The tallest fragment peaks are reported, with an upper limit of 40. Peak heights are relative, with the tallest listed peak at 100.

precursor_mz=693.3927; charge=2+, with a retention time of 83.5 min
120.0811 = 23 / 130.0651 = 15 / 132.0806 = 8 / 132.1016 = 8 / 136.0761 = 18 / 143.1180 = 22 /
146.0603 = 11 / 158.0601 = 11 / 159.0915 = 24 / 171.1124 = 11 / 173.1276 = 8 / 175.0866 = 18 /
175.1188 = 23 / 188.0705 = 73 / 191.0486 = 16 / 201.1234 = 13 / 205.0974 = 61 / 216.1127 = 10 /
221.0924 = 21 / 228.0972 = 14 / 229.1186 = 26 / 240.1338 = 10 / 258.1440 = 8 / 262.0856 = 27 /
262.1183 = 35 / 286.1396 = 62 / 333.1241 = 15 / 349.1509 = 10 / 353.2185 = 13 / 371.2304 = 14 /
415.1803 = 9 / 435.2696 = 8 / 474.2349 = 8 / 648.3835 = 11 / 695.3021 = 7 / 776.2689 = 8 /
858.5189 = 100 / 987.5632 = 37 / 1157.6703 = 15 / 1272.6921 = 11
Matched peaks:
ion	m/z
y1 +R	175.1188
y3 +LF	435.2696
y5 +NV	648.3835
y7 +PI	858.5189
y8 +E	987.5632
y10 +GI	1157.6703
y11 +D	1272.6921
b2 +ID	229.1186
b3 +G	286.1396
a2	201.1234
a3	258.1440
int(GI-CO)	143.1180
int(GI)	171.1124
int(DGIE)	415.1803
immonium F	120.0811
Putative peptide: IDGIEPINVLFR
ID confidence: near certain
Modifications: none
Elemental formula: C64H104N16O18
Monoisotopic mass: 1384.7715 Da
Mass error: -0.4 ppm
Share of listed intensity explained: 45%
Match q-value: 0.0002

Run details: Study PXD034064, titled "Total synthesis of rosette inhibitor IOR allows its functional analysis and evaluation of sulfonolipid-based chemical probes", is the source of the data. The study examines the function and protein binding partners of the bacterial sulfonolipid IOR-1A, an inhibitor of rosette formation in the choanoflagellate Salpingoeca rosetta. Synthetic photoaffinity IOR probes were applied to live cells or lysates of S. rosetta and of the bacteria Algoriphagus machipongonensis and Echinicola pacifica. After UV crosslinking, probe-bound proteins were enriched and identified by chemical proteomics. The proteins had been digested by trypsin.